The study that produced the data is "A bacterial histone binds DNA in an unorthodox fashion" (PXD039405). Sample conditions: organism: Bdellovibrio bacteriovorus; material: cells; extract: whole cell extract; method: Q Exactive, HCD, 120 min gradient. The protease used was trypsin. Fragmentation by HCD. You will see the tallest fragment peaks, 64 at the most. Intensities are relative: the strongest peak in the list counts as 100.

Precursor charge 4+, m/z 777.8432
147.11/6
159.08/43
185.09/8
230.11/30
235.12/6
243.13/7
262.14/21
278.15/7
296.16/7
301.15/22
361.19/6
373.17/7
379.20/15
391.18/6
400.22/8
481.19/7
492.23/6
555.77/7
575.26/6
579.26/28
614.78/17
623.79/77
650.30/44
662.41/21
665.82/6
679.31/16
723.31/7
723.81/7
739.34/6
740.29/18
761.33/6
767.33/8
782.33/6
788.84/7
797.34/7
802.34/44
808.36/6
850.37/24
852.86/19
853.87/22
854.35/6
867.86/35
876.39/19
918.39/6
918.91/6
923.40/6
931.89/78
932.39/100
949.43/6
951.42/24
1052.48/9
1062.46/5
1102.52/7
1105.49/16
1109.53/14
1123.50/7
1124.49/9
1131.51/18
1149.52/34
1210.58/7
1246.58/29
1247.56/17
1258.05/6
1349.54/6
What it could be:
1. SAAAVDDHGPTTPHMDMQPPTTAEASTEDK, 99%
Elemental formula: C127H198N36O51S2
Theoretical neutral mass: 3107.3448 Da
Precursor error: -0.4 ppm
Matched intensity: 74%
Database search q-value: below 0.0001
From protein: Restriction endonuclease type I HsdR N-terminal domain-containing protein (Bd2673, Q6MJU5)
Location: 273-302
Species: Bdellovibrio bacteriovorus
Precursor neutral mass: 3107.344 Da
Stretches of unproven order: S1-A2, D6-H8, G9-T12, P13-H14, M15-D16, A23-E24
Annotation: y1+ 147.11, b2+ 159.08, b3+ 230.11, int PH 235.12, y2+ 262.14, int PPT-H2O 278.15, int PPT 296.16, b4+ 301.15, y3-H2O+ 373.17, y3+ 391.18, b5+ 400.22, y4+ 492.23, y11++ 575.26, y5+ 579.26, y12-H2O++ 614.78, y12++ 623.79, y6+ 650.30, b14++ 679.31, a8+ 739.34, int PHMDMQ 740.29, y7-H2O+ 761.33, b8+ 767.33, b16++ 802.34, y8+ 850.37, b17++ 867.86, b18++ 931.89, b18++ isotope 932.39, y9+ 951.42, y10+ 1052.48, b12-H2O+ 1105.49, b12+ 1123.50, y11-H2O+ 1131.51, y11+ 1149.52, y12+ 1246.58